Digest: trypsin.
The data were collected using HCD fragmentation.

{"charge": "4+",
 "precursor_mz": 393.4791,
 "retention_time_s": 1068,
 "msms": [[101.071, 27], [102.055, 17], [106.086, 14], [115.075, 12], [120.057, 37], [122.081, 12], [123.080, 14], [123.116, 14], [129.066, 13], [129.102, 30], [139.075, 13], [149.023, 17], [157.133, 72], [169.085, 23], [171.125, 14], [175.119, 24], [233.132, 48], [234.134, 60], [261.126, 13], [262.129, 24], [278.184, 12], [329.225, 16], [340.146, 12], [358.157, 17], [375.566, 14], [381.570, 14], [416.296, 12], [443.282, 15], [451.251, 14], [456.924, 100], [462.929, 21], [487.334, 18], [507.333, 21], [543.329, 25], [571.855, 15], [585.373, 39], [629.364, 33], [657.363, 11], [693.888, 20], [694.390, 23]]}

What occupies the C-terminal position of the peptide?
Arginine, written R.

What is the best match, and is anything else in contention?
AIEDEKRELAKLR
Assignment confidence: near certain, 99%

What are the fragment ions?
157.133 [a(2)]; 629.364 [y(10)^2+]; 175.119 [y(1)]; 694.390 [y(11)^2+ 13C]; 507.333 [y(8)^2+]; 462.929 [y(11)^3+]; 693.888 [y(11)^2+]; 487.334 [y(4)]; 358.157 [internal IED]; 102.055 [imm E]; 571.855 [y(9)^2+]; 443.282 [y(7)^2+]; 381.570 [y(9)^3+]; 416.296 [y(3)]